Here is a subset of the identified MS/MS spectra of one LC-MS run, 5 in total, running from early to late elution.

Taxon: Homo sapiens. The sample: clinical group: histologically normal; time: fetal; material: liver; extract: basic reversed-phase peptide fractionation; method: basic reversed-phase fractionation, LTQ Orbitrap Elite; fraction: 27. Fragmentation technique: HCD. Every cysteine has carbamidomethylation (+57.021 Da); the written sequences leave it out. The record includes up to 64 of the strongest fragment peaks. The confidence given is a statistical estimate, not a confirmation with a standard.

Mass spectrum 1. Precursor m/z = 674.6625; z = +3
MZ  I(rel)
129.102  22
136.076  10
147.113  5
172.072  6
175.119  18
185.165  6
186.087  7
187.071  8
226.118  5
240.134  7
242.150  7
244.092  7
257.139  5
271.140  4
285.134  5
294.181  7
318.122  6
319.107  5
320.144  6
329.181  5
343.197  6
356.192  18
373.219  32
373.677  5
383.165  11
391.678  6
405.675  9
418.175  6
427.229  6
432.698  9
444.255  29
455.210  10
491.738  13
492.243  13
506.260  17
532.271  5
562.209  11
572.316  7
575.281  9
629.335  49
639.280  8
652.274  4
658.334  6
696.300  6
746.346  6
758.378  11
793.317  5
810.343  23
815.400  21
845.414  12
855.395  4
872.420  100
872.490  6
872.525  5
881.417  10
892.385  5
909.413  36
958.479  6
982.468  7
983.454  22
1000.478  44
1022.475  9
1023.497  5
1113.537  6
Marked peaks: 175.119 = y1; 373.219 = y3; 444.255 = y4; 572.316 = y5; 629.335 = y6; 758.378 = y7; 815.400 = y8; 872.420 = y9; 1000.478 = y10; 329.181 = b3; 492.243 = b4; 639.280 = b5; 320.144 = b5²⁺; 696.300 = b6; 810.343 = b7; 405.675 = b7²⁺; 909.413 = b8; 455.210 = b8²⁺; 356.192 = y3-NH3; 427.229 = y4-NH3; 855.395 = y9-NH3; 982.468 = y10-H2O; 983.454 = y10-NH3; 491.738 = y10-H2O²⁺; 240.134 = b2-H2O; 575.281 = b5-CH4SO; 746.346 = b7-CH4SO; 793.317 = b7-NH3; 845.414 = b8-CH4SO; 892.385 = b8-NH3; 881.417 = a8; 172.072 = int. GN; 186.087 = int. QG; 187.071 = int. GE; 242.150 = int. LQ; 244.092 = int. GGE; 271.140 = int. GNV; 319.107 = int. M[Oxidation]GN; 418.175 = int. M[Oxidation]GNV; 136.076 = imm Y
Plausible peptides:
  KEAYM[Oxidation]GNVLQGGEGQAPTR: 0.99
Mass error: +1.0 ppm | Species: Homo sapiens

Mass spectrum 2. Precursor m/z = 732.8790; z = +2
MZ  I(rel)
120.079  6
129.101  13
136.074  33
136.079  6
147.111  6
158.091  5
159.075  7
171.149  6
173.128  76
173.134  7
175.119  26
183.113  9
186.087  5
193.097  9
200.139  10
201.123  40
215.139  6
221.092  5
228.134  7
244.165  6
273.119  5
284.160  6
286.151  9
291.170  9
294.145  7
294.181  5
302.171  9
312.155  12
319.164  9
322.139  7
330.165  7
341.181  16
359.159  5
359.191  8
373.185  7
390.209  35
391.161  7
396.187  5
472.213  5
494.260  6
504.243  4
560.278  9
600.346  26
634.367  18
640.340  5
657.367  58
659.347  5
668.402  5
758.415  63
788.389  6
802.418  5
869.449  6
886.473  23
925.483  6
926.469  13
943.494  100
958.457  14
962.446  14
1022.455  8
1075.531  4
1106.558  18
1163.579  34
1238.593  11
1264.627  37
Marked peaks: 175.119 = y1; 390.209 = y3; 600.346 = y5; 657.367 = y6; 758.415 = y7; 886.473 = y8; 943.494 = y9; 1106.558 = y10; 1163.579 = y11; 1264.627 = y12; 201.123 = b2; 302.171 = b3; 359.191 = b4; 1075.531 = b11; 158.091 = y1-NH3; 286.151 = y2-NH3; 373.185 = y3-NH3; 640.340 = y6-NH3; 869.449 = y8-NH3; 925.483 = y9-H2O; 926.469 = y9-NH3; 183.113 = b2-H2O; 284.160 = b3-H2O; 341.181 = b4-H2O; 504.243 = b5-H2O; 173.128 = a2; 159.075 = int. TG; 186.087 = int. GQ; 193.097 = int. GY-CO; 215.139 = int. IT; 221.092 = int. GY; 322.139 = int. TGY; 136.074 = imm Y
Plausible peptides:
  SITGYGQTGPISQR: 0.99
Mass error: +4.5 ppm | Species: Homo sapiens

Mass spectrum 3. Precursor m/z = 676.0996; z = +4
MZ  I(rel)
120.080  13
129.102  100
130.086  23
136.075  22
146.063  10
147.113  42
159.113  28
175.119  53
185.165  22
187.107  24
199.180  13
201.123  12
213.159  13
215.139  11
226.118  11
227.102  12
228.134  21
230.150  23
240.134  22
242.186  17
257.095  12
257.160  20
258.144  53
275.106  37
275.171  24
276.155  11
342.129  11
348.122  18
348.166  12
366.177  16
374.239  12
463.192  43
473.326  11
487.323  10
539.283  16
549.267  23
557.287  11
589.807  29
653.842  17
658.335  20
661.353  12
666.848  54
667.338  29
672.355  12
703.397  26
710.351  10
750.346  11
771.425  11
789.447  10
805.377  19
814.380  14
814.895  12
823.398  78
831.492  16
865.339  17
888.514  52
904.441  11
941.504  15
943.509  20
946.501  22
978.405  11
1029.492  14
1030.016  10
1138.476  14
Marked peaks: 147.113 = y1; 276.155 = y2; 661.353 = y5; 789.447 = y6; 710.351 = y11²⁺; 823.398 = y13²⁺; 549.267 = y13³⁺; 187.107 = b2; 943.509 = b9; 129.102 = y1-H2O; 130.086 = y1-NH3; 258.144 = y2-H2O; 159.113 = a2; 342.129 = int. PED
Plausible peptides:
  VSVTKEGLELPEDEEEKKKQEEK: 0.90
Mass error: -0.5 ppm | Species: Homo sapiens

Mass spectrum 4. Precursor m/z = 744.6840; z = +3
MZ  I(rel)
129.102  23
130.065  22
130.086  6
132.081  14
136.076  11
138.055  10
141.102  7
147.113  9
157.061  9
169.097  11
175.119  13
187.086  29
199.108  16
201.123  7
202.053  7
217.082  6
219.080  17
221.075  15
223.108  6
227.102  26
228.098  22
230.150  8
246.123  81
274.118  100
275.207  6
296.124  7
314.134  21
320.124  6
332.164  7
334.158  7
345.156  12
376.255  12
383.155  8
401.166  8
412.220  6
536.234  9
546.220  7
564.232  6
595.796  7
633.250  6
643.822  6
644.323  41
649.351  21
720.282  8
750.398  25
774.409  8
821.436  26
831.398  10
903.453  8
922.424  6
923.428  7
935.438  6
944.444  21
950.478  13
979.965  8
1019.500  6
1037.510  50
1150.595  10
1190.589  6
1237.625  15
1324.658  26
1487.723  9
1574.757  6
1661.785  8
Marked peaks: 147.113 = y1; 275.207 = y2; 376.255 = y3; 649.351 = y6; 750.398 = y7; 821.436 = y8; 950.478 = y9; 1037.510 = y10; 1150.595 = y11; 1237.625 = y12; 1324.658 = y13; 1487.723 = y14; 1574.757 = y15; 1661.785 = y16; 831.398 = y16²⁺; 944.444 = y18²⁺; 979.965 = y19²⁺; 274.118 = b2; 345.156 = b3; 129.102 = y1-H2O; 130.086 = y1-NH3; 1019.500 = y10-H2O; 935.438 = y18-H2O²⁺; 246.123 = a2; 141.102 = int. AP-CO; 169.097 = int. AP; 199.108 = int. PE-CO; 201.123 = int. SI; 217.082 = int. ES; 227.102 = int. PE; 230.150 = int. TK; 296.124 = int. PES-H2O; 314.134 = int. PES; 401.166 = int. PESS; 564.232 = int. PESSY; 136.076 = imm Y
Plausible peptides:
  SWAPESSYSSISEATGSETKK: 0.99
Mass error: +3.2 ppm | Species: Homo sapiens

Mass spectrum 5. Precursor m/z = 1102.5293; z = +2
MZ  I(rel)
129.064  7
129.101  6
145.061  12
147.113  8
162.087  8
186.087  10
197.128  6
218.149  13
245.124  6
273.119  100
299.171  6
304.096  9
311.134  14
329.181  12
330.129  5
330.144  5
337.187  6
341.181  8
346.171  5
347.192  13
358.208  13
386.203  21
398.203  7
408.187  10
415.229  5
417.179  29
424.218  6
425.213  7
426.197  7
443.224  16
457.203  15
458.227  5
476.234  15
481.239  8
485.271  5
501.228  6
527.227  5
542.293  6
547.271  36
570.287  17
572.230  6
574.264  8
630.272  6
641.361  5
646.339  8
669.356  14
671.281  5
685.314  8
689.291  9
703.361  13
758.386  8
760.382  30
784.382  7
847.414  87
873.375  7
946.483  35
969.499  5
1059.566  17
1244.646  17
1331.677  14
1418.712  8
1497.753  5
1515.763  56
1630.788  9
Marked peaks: 147.113 = y1; 218.149 = y2; 347.192 = y3; 476.234 = y4; 547.271 = y5; 646.339 = y6; 703.361 = y7; 760.382 = y8; 847.414 = y9; 946.483 = y10; 1059.566 = y11; 1244.646 = y13; 1331.677 = y14; 1418.712 = y15; 1515.763 = y16; 758.386 = y16²⁺; 1630.788 = y17; 145.061 = b2; 273.119 = b3; 386.203 = b4; 443.224 = b5; 574.264 = b6; 689.291 = b7; 873.375 = b9; 129.101 = y1-H2O; 329.181 = y3-H2O; 458.227 = y4-H2O; 1497.753 = y16-H2O; 425.213 = b5-H2O; 426.197 = b5-NH3; 671.281 = b7-H2O; 245.124 = a3; 358.208 = a4; 415.229 = a5; 186.087 = int. GQ; 299.171 = int. GQI; 304.096 = int. GMD; 330.129 = int. AEE; 417.179 = int. IGMD; 457.203 = int. PSSGQ; 570.287 = int. PSSGQL
Plausible peptides:
  SGQIGMDPSSGQLVSGGVAEEAK: 0.99
Mass error: +0.6 ppm | Species: Homo sapiens